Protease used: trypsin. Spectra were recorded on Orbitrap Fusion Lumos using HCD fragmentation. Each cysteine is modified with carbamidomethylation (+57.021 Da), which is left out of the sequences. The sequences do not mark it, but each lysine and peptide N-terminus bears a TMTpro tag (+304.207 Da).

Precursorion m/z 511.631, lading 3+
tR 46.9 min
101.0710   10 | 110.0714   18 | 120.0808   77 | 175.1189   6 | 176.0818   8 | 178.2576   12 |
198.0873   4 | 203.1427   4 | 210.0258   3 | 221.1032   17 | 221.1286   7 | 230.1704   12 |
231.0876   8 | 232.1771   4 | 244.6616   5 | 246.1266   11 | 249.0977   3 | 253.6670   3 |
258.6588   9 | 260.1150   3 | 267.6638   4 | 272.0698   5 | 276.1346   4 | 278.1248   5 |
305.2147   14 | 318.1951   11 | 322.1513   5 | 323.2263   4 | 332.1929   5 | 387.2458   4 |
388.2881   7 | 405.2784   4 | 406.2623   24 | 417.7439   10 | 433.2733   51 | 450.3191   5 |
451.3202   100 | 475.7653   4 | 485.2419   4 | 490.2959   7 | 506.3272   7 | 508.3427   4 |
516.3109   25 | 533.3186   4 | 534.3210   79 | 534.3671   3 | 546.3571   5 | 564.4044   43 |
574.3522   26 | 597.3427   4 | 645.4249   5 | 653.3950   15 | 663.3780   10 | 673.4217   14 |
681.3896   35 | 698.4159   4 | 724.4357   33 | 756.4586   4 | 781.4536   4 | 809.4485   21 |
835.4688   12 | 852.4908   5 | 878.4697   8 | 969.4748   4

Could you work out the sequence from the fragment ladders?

For precursor m/z 511.631 and charge 3+: neutral mass 1531.871 Da.

y ladder, read from the C-terminal end, beginning with water plus a proton (19.018):
y1 451.3202: +432.3024 = K(+304.21)
y2 564.4044: +113.0842 = L/I
y3 724.4357: +160.0313 = C(+57.02)
y4 852.4908: +128.0551 = Q
Spacing between the final y ion and MH+: 680.39 = a stretch that the mass alone does not identify

The b series goes from the N-terminus, and its starting value is a proton (1.007):
b1 433.2733: +432.2660 = Q with the terminal +304.21
b2 534.3210: +101.0477 = T
b3 681.3896: +147.0686 = F
b4 809.4485: +128.0589 = Q
b5 969.4748: +160.0263 = C(+57.02)
Remainder from the last b ion to MH+ minus water: 545.39 = maybe K(+304.21) + L/I; order not shown

The assignment is QTFQCLK, and calculation gives its mass as 1531.868 Da. The ladders do not distinguish L from I.

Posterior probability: 99%
Identified fragments:
y1	451.32
y2	564.40
y3	724.44
y4	852.49
b1	433.27
b2	534.32
b3	681.39
b4	809.45
b5	969.47
y4-NH3	835.47
b2-H2O	516.31
b3-H2O	663.38
a1	405.28
a2	506.33
a3	653.40
a4	781.45
int(FQ)	276.13
immonium Q	101.07
immonium F	120.08
intact tag	305.21